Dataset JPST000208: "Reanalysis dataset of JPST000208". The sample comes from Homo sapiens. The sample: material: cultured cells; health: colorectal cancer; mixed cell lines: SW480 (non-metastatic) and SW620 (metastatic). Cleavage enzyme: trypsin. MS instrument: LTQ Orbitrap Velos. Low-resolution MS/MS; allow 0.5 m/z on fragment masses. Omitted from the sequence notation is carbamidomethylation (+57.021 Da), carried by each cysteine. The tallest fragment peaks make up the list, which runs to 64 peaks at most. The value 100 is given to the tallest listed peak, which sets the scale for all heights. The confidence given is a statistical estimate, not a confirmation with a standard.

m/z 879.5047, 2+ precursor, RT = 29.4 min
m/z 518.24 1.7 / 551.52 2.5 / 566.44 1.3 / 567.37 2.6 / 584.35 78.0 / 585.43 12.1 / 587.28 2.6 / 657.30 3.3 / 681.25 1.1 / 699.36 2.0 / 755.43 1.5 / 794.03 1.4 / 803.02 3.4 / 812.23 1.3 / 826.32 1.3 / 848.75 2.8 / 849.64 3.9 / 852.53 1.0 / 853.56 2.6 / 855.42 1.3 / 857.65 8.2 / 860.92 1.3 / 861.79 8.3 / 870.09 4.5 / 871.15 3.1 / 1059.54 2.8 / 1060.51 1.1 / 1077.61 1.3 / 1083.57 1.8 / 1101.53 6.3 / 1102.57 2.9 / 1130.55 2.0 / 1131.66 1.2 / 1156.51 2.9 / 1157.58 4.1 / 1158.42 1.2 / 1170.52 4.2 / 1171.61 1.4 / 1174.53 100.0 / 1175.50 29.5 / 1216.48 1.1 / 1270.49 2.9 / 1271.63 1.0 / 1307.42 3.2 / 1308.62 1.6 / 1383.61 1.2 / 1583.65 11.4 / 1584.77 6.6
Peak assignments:
551.52 y9^2
567.37 y5-17
584.35 y5
585.43 y5 isotope
657.30 b6
699.36 y6
1059.54 b9
1060.51 b9 isotope
1101.53 y9
1102.57 y9 isotope
1156.51 b10-18
1157.58 b10-17
1158.42 b10-17 isotope
1174.53 b10
1175.50 b10 isotope
1583.65 b14
1584.77 b14 isotope
Putative peptide: TVVNKDVFRDPALKR (0.99)
Elemental formula: C78H132N24O22
Share of listed intensity explained: 78%
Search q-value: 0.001
Source protein: Large ribosomal subunit protein eL27 (RPL27, P61353)
Protein positions: 94-108
Measured neutral mass: 1756.995 Da